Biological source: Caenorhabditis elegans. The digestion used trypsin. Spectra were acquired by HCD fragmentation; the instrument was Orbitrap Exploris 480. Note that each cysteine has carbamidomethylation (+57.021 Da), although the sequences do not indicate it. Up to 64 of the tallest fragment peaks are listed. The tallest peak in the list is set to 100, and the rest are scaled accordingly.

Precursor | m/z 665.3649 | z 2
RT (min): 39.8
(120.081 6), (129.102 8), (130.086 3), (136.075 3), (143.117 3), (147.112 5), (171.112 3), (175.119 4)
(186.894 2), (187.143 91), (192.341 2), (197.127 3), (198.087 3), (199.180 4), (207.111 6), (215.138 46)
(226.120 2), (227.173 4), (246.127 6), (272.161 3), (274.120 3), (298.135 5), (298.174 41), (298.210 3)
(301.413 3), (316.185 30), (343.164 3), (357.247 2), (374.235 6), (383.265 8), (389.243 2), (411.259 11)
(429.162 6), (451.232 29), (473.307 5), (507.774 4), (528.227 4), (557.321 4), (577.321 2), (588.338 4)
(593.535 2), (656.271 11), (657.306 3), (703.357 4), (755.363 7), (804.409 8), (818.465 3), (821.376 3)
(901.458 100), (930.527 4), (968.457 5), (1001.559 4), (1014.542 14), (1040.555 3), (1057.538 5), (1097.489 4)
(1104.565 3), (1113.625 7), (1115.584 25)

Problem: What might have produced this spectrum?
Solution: TLTLPTDDVQVK
Confidence in the match: 0.99
Other possibilities: none in contention

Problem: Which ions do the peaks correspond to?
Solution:
129.102 → y1-H2O
130.086 → y1-NH3
147.112 → y1
187.143 → a2
197.127 → b2-H2O
215.138 → b2
298.174 → b3-H2O
316.185 → b3
374.235 → y3
411.259 → b4-H2O
429.162 → internal-PTDD
451.232 → y8++
473.307 → y4
507.774 → y9++
528.227 → internal-PTDDV
588.338 → y5
703.357 → y6
804.409 → y7
901.458 → y8
1014.542 → y9
1115.584 → y10

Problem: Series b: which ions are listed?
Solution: b2 and b3.

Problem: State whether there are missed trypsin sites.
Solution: Missed cleavages: none.

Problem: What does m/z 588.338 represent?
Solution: For m/z 588.338, the assignment is y5: the last 5 residues (DVQVK), charge 1+.

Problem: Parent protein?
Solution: Pre-mRNA processing factor 4 (PRP4)-like domain-containing protein (prp-4, Q93339), residues 71 to 82.